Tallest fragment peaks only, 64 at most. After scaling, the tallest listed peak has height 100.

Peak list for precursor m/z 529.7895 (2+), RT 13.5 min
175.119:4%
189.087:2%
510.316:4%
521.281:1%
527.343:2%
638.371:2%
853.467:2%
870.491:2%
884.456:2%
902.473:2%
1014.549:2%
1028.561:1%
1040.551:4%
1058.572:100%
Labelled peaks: [(175.119, "y1+"), (527.343, "y4+"), (870.491, "y7+"), (189.087, "b2+"), (884.456, "b8+"), (510.316, "y4-NH3+"), (638.371, "y5-NH3+"), (853.467, "y7-NH3+"), (521.281, "p-NH3++"), (1058.572, "p+")]
Best match: STSQQPVRR, highly likely
PTMs: none | Elemental formula: C42H75N17O15 | Calculated mass: 1057.5629 Da | Mass error: +1.5 ppm | Explained intensity: 93% | Bonds covered: 3 of 8 | Organism: Homo sapiens

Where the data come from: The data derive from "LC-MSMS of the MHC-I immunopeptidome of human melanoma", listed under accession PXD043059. Sample species: Homo sapiens. Sample conditions: extract: MHC class I immunoprecipitated peptides. Protease treatment was omitted before the peptides were measured. Spectra from orbitrap.